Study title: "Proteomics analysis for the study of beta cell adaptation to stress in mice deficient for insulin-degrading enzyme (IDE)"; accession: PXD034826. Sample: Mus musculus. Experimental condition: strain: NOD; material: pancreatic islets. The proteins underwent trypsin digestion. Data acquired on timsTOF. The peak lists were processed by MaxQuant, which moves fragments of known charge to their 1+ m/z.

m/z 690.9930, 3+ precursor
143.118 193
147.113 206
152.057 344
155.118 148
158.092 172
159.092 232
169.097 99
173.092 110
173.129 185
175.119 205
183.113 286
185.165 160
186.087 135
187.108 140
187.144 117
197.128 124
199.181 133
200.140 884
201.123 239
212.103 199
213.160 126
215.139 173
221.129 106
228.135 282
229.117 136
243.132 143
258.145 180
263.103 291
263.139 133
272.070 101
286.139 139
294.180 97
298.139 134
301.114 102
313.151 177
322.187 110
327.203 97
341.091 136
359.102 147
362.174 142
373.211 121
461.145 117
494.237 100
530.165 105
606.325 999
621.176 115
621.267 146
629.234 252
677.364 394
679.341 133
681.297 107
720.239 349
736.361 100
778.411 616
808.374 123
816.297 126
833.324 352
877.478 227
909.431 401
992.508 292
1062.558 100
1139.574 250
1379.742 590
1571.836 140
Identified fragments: 606.33 = y5, 778.41 = y7, 677.36 = y6, 833.32 = b7, 720.24 = b6, 992.51 = y9, 1139.57 = y10, 877.48 = y8, 147.11 = y1, 313.15 = PNT internal, 158.09 = a2, 362.17 = VFD internal, 186.09 = b2, 461.15 = b4, 621.18 = b5, 301.11 = b3, 294.18 = y2
Peptide matches:
1. (+57.02)-GADC(+57.02)C(+57.02)VLVFDVTAPNTFK, probability 70%